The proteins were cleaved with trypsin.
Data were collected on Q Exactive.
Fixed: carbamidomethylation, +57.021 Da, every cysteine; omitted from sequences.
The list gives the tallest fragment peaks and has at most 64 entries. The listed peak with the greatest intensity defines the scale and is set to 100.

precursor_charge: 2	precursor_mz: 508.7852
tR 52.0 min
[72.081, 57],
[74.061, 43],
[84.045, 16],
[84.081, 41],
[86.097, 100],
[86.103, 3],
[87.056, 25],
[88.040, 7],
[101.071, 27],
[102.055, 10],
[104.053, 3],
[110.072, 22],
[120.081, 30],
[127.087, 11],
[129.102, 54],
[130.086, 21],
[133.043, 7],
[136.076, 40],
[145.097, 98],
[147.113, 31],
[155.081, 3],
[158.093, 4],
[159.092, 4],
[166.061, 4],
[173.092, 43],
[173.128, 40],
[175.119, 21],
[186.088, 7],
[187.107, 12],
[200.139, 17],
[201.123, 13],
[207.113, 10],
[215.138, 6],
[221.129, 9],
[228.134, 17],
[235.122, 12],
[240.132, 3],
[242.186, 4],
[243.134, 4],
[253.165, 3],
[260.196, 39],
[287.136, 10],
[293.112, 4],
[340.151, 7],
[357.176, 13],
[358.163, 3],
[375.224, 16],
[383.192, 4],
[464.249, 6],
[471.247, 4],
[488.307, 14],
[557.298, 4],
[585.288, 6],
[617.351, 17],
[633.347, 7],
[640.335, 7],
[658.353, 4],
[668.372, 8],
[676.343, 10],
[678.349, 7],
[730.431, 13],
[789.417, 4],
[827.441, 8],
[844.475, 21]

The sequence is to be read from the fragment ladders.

For the precursor at m/z 508.7852 in charge state 2+, the neutral mass is 1015.556 Da.

y ions read from the C-terminal end; the starting point is water plus a proton (19.018):
y1 147.113: +128.095 = K
y2 260.196: +113.083 = L/I
y3 375.224: +115.028 = D
y4 488.307: +113.083 = L/I
y5 617.351: +129.044 = E
y6 730.431: +113.080 = L/I
y7 844.475: +114.044 = N
Beyond the last y ion, up to the whole peptide (MH+): 172.09 = possibly A + T (order not shown)

Stepping through the b ions from the N-terminus, beginning from a proton (1.007):
b2 173.092: +172.085 = possibly A + T (order not shown)
b3 287.136: +114.044 = N

So far the sequence reads <gap 172.085>NLELDLK, with masses in place of the unread parts. I and L are not distinguished.

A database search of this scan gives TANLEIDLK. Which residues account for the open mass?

Gap 172.085 -> TA (172.085)
Whole peptide: calculated 1015.555 Da, measured 1015.556.

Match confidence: 99%
Interpreted peaks: 74.061 -> a1; 84.045 -> immonium E-H2O; 84.081 -> immonium K-NH3; 86.097 -> immonium L/I; 87.056 -> immonium N; 88.040 -> immonium D; 102.055 -> immonium E; 129.102 -> y1-H2O; 130.086 -> y1-NH3; 145.097 -> a2; 147.113 -> y1; 155.081 -> b2-H2O; 158.093 -> AN-CO internal; 173.092 -> b2; 186.088 -> AN internal; 200.139 -> NL-CO internal; 215.138 -> LE-CO internal; 228.134 -> NL internal; 242.186 -> y2-H2O; 243.134 -> LE internal; 260.196 -> y2; 287.136 -> b3; 340.151 -> EID-H2O internal; 357.176 -> NLE internal; 358.163 -> EID internal; 375.224 -> y3; 383.192 -> b4-NH3; 471.247 -> LEID internal; 488.307 -> y4; 617.351 -> y5; 730.431 -> y6; 827.441 -> y7-NH3; 844.475 -> y7